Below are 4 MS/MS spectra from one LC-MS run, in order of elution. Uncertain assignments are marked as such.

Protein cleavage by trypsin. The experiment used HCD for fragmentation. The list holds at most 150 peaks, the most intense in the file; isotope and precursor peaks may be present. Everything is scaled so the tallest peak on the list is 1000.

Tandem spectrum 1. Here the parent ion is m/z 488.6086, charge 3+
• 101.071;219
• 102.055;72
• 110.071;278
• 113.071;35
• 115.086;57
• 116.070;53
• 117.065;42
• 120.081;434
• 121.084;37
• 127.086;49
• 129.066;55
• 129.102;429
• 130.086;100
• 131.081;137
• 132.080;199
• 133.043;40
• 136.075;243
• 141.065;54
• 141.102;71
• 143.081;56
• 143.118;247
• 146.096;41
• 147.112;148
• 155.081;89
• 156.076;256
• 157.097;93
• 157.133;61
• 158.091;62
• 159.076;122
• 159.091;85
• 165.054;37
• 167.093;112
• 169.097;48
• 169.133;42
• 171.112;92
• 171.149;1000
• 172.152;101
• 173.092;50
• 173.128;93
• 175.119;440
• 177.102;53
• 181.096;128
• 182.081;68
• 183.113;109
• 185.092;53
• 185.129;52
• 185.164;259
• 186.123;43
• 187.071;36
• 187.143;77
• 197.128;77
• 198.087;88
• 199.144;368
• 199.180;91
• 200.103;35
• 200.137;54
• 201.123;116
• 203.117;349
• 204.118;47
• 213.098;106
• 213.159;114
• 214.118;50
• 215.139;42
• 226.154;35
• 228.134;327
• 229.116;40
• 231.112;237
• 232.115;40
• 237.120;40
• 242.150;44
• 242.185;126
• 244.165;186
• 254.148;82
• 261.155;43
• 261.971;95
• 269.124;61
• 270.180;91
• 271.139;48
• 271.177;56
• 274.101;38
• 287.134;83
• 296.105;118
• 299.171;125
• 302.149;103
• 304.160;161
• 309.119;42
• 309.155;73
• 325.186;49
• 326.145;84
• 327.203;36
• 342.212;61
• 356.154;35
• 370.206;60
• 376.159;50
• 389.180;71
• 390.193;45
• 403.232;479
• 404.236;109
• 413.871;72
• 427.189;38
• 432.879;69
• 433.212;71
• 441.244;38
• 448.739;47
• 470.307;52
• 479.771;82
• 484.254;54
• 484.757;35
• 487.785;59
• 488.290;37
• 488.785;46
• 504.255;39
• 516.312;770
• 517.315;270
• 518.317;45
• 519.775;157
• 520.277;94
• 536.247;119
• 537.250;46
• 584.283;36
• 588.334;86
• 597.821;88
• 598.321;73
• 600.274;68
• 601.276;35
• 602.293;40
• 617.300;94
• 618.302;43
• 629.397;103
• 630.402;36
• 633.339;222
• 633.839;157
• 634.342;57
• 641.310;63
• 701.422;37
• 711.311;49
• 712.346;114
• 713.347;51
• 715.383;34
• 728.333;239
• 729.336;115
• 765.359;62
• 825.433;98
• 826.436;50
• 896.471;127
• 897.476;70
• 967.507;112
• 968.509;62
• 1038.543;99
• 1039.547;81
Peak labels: 213.098 [y1 +H(cam)] | 376.159 [y2 +Y] | 504.255 [y3 +K] | 641.310 [y4 +H] | 712.346 [y5 +A] | 825.433 [y6 +L] | 896.471 [y7 +A] | 448.739 [y7++] | 967.507 [y8 +A] | 484.254 [y8++] | 1038.543 [y9 +A] | 519.775 [y9++] | 597.821 [y11++ +GV] | 633.339 [y12++ +A] | 199.144 [b2 +VV] | 270.180 [b3 +A] | 327.203 [b4 +G] | 171.149 [a2] | 242.185 [a3] | 214.118 [int. AAA] | 228.134 [int. VAG] | 242.150 [int. VAA] | 299.171 [int. AGVA] | 110.071 [immonium H] | 136.075 [immonium Y] | 172.152 [a2 M+1] | 484.757 [y8++ M+1] | 520.277 [y9++ M+1] | 598.321 [y11++ M+1] | 633.839 [y12++ M+1] | 634.342 [y12++ M+2] | 713.347 [y5 M+1] | 826.436 [y6 M+1] | 897.476 [y7 M+1] | 968.509 [y8 M+1] | 1039.547 [y9 M+1]
Call: VVAGVAAALAHKYH(cam)
Confidence: 0.60
Other contenders: VVAGVAAALAH(cam)KYH (0.10)

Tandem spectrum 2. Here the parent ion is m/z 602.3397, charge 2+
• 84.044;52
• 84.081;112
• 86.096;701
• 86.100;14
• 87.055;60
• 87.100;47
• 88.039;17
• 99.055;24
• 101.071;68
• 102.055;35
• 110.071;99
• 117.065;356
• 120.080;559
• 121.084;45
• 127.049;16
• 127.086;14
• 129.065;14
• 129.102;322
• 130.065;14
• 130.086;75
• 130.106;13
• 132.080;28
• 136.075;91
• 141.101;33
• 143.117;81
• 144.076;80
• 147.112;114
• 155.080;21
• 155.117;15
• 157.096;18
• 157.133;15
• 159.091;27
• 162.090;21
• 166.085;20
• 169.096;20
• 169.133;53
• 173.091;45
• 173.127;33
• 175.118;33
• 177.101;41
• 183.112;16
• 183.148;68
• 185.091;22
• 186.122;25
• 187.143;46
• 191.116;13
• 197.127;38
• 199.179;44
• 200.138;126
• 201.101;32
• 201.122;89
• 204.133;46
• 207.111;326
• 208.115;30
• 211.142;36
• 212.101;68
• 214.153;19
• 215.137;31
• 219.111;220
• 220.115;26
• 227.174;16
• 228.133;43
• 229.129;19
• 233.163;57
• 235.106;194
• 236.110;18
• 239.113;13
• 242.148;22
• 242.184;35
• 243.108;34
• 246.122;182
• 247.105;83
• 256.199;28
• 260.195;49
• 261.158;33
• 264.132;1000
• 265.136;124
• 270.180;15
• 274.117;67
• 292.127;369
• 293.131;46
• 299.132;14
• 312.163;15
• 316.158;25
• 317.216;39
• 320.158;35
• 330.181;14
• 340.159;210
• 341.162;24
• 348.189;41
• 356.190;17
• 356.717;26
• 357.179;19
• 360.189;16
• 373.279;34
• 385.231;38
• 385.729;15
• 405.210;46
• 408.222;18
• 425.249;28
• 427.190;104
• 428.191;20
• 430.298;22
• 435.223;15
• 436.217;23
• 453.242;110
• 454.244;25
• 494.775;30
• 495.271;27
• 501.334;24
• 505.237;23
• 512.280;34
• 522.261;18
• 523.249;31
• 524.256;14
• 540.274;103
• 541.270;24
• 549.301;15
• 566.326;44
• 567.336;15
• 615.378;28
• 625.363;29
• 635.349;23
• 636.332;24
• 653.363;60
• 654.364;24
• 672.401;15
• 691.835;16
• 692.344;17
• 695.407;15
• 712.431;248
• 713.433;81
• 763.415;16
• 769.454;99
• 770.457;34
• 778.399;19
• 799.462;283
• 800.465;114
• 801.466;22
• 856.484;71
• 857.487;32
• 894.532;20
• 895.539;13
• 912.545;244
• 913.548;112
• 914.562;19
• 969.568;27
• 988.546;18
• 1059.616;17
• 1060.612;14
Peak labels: 147.112 [y1 +K] | 260.195 [y2 +L] | 373.279 [y3 +I] | 501.334 [y4 +Q] | 615.378 [y5 +N] | 712.431 [y6 +P] | 356.717 [y6++] | 799.462 [y7 +S] | 912.545 [y8 +L] | 1059.616 [y9 +F] | 292.127 [b2 +(cam)-SF] | 405.210 [b3 +L] | 129.102 [y1-H2O] | 130.086 [y1-NH3] | 242.184 [y2-H2O] | 695.407 [y6-NH3] | 894.532 [y8-H2O] | 274.117 [b2-H2O] | 117.065 [a1] | 264.132 [a2] | 157.096 [int. SP-CO] | 173.127 [int. LS-CO] | 183.112 [int. LS-H2O] | 185.091 [int. SP] | 199.179 [int. IL-CO] | 201.122 [int. LS] | 212.101 [int. PN] | 214.153 [int. QI-CO] | 227.174 [int. IL] | 233.163 [int. FL-CO] | 242.148 [int. QI] | 243.108 [int. NQ] | 261.158 [int. FL] | 299.132 [int. SPN] | 330.181 [int. FLS-H2O] | 340.159 [int. PNQ] | 348.189 [int. FLS] | 356.190 [int. NQI] | 427.190 [int. SPNQ] | 453.242 [int. PNQI] | 566.326 [int. PNQIL] | 84.044 [immonium Q-NH3] | 84.081 [immonium K-NH3] | 86.096 [immonium L/I] | 87.055 [immonium N] | 101.071 [immonium Q] | 120.080 [immonium F] | 87.100 [immonium L/I M+1] | 121.084 [immonium F M+1] | 130.106 [y1-H2O M+1] | 265.136 [a2 M+1] | 293.131 [b2 M+1] | 341.162 [int. PNQ M+1] | 428.191 [int. SPNQ M+1] | 454.244 [int. PNQI M+1] | 713.433 [y6 M+1] | 800.465 [y7 M+1] | 801.466 [y7 M+2] | 895.539 [y8-H2O M+1] | 913.548 [y8 M+1] | 1060.612 [y9 M+1]
Call: (cam)-SFLSPNQILK
Confidence: 0.80

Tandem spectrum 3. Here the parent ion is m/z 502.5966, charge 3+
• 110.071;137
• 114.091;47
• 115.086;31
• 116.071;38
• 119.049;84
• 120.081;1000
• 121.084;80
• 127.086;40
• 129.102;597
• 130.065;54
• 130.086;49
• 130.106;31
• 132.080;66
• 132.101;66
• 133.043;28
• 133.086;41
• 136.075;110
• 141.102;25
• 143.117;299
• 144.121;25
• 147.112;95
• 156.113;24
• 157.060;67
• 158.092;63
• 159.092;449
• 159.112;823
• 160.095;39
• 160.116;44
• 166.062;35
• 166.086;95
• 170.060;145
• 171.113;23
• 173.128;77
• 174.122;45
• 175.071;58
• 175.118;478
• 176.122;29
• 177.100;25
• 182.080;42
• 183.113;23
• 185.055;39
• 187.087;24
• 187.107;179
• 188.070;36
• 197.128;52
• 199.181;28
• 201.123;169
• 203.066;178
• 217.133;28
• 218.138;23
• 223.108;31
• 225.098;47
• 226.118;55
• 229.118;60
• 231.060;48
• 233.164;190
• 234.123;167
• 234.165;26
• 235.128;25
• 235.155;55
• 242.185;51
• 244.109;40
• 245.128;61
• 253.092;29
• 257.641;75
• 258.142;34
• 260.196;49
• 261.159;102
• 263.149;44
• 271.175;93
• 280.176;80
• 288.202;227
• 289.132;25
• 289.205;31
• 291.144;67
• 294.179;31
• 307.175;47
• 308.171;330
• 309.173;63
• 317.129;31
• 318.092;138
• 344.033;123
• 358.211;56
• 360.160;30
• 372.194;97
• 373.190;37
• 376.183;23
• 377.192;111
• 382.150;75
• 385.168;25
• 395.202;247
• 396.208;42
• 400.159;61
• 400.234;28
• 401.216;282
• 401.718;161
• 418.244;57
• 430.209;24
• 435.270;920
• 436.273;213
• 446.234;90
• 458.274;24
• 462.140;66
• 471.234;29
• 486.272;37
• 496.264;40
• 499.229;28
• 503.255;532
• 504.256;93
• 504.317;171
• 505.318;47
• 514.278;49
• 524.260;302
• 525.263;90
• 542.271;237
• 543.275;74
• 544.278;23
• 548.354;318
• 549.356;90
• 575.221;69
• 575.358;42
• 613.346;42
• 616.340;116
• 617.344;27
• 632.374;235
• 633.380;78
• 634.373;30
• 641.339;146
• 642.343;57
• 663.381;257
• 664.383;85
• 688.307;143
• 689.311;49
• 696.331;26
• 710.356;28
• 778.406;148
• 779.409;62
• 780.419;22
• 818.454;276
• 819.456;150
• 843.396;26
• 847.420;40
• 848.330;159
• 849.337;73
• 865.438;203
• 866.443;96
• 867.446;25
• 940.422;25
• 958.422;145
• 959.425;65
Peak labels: 175.118 [y1 +R] | 288.202 [y2 +L] | 435.270 [y3 +F] | 548.354 [y4 +I] | 663.381 [y5 +D] | 778.406 [y6 +D] | 865.438 [y7 +S] | 171.113 [b1 +(cam)-L] | 308.171 [b2 +H] | 395.202 [b3 +S] | 542.271 [b4 +F] | 641.339 [b5 +V] | 843.396 [b7 +SD] | 958.422 [b8 +D] | 158.092 [y1-NH3] | 271.175 [y2-NH3] | 418.244 [y3-NH3] | 847.420 [y7-H2O] | 377.192 [b3-H2O] | 524.260 [b4-H2O] | 710.356 [b6-H2O] | 940.422 [b8-H2O] | 143.117 [a1] | 280.176 [a2] | 514.278 [a4] | 613.346 [a5] | 159.112 [int. VS-CO] | 175.071 [int. SD-CO] | 185.055 [int. SD-H2O] | 187.107 [int. VS] | 201.123 [int. DI-CO] | 203.066 [int. SD] | 225.098 [int. HS] | 229.118 [int. DI] | 231.060 [int. DD] | 233.164 [int. IF-CO] | 261.159 [int. IF] | 318.092 [int. SDD] | 376.183 [int. DIF] | 471.234 [int. HSFV] | 110.071 [immonium H] | 120.081 [immonium F] | 121.084 [immonium F M+1] | 144.121 [a1 M+1] | 160.116 [int. VS-CO M+1] | 176.122 [y1 M+1] | 234.165 [int. IF-CO M+1] | 289.205 [y2 M+1] | 309.173 [b2 M+1] | 396.208 [b3 M+1] | 436.273 [y3 M+1] | 525.263 [b4-H2O M+1] | 543.275 [b4 M+1] | 544.278 [b4 M+2] | 549.356 [y4 M+1] | 642.343 [b5 M+1] | 664.383 [y5 M+1] | 779.409 [y6 M+1] | 780.419 [y6 M+2] | 866.443 [y7 M+1] | 867.446 [y7 M+2] | 959.425 [b8 M+1]
Call: (cam)-LHSFVSDDIFLR
Confidence: 0.65
Other contenders: LH(cam)SFVSDDIFLR (0.10)

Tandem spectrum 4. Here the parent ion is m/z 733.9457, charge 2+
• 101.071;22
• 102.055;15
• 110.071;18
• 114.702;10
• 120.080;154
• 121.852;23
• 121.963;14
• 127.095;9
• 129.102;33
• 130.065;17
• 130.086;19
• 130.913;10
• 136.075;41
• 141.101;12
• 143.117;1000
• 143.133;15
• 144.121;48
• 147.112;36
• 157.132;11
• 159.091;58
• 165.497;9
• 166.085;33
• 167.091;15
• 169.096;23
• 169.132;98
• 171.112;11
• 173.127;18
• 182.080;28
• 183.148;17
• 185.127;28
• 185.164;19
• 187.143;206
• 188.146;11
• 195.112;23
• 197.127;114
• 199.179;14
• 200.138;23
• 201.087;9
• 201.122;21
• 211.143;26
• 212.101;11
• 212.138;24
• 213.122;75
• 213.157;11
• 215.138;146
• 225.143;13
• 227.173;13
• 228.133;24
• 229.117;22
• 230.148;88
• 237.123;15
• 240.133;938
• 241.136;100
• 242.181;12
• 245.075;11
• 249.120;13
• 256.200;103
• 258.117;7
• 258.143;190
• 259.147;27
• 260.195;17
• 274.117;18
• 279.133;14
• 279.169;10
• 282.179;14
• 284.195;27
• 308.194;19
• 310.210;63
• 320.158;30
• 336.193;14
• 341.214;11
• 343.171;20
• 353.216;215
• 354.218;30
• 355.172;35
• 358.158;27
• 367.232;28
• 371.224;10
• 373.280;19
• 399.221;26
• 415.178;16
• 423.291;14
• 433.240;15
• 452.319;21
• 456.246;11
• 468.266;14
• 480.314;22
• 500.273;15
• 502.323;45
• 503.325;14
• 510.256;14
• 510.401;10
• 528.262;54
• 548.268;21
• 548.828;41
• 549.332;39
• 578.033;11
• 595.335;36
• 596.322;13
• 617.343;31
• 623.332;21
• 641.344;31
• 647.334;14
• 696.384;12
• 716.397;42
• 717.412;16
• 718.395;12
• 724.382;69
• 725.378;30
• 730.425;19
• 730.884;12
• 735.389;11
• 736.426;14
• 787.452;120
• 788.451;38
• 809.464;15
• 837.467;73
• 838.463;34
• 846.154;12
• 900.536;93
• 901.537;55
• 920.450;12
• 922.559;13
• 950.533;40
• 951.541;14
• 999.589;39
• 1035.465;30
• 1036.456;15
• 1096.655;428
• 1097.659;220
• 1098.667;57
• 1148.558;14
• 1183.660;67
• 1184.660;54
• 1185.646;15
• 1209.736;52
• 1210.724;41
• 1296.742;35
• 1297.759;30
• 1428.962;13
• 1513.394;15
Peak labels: 147.112 [y1 +K] | 260.195 [y2 +L] | 373.280 [y3 +L] | 502.323 [y4 +E] | 617.343 [y5 +D] | 730.425 [y6 +L] | 787.452 [y7 +G] | 900.536 [y8 +I] | 999.589 [y9 +V] | 1096.655 [y10 +P] | 548.828 [y10++] | 1209.736 [y11 +L] | 171.112 [b1 +(cam)-I] | 258.143 [b2 +S] | 371.224 [b3 +L] | 129.102 [y1-H2O] | 130.086 [y1-NH3] | 240.133 [b2-H2O] | 353.216 [b3-H2O] | 143.117 [a1] | 230.148 [a2] | 169.132 [int. PV-CO] | 173.127 [int. SL-CO] | 183.148 [int. LP-CO] | 185.164 [int. VI-CO] | 197.127 [int. PV] | 199.179 [int. LL-CO] | 201.122 [int. SL] | 211.143 [int. LP] | 213.157 [int. VI] | 227.173 [int. LL] | 229.117 [int. LD] | 245.075 [int. DE] | 284.195 [int. IGL] | 310.210 [int. LPV] | 358.158 [int. LDE] | 367.232 [int. PVIG] | 399.221 [int. IGLD] | 415.178 [int. GLDE] | 423.291 [int. LPVI] | 480.314 [int. PVIGL] | 102.055 [immonium E] | 144.121 [a1 M+1] | 241.136 [b2-H2O M+1] | 259.147 [b2 M+1] | 354.218 [b3-H2O M+1] | 503.325 [y4 M+1] | 549.332 [y10++ M+1] | 788.451 [y7 M+1] | 901.537 [y8 M+1] | 1097.659 [y10 M+1] | 1098.667 [y10 M+2]
Call: (cam)-ISLPVIGLDELLK
Confidence: 0.55
Other contenders: (cam)-ISLPVIGLDEILK (0.15)